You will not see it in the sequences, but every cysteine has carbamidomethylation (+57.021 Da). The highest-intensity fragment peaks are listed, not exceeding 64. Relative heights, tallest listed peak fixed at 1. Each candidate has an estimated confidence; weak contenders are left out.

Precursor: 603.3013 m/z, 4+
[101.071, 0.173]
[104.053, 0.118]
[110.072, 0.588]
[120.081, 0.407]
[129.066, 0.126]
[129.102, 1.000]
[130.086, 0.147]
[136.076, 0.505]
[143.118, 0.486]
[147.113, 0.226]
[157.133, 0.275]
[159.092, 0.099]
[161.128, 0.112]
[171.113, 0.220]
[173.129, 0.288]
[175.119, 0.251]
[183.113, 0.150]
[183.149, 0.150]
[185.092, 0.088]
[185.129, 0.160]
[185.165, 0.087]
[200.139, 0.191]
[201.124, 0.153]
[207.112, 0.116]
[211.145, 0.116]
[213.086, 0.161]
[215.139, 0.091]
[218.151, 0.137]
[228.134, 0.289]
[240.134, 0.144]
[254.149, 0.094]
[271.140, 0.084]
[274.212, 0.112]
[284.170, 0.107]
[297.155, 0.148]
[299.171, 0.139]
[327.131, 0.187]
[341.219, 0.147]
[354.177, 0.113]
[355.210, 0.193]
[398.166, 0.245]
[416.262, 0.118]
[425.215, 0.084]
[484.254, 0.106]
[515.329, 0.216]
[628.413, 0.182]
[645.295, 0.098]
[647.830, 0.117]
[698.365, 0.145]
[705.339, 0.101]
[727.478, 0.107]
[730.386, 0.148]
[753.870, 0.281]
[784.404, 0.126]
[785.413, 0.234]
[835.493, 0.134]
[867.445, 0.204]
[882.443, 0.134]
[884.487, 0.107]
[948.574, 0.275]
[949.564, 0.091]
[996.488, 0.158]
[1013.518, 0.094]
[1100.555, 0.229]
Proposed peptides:
1. GANGVAYASLPDNAIEHFVEHAK [high, 99%]
PTMs: none | Calculated mass: 2409.1713 Da | Precursor error: +2.0 ppm | Bond coverage: 11 of 22 | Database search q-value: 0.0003 | Protein: Pyruvate carboxylase (suc, Q7SHV6) | Species: Neurospora crassa | Measured neutral mass: 2409.176 Da
Ion assignments:
  147.113 y1
  218.151 y2
  355.210 y3
  484.254 y4
  730.386 y6
  867.445 y7
  996.488 y8
  647.830 y11++
  705.339 y12++
  753.870 y13++
  129.066 b2
  129.102 y1-H2O
  130.086 y1-NH3
  200.139 y2-H2O
  201.124 y2-NH3
  101.071 a2
  228.134 GVA internal
  271.140 NGV internal
  299.171 NAI internal
  327.131 PDN internal
  398.166 PDNA internal
  110.072 imm(H)
  120.081 imm(F)
  136.076 imm(Y)

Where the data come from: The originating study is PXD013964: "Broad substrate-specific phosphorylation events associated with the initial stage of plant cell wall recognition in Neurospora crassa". The biological source of the sample is Neurospora crassa. Proteins were proteolysed with trypsin. Instrument used: Q Exactive.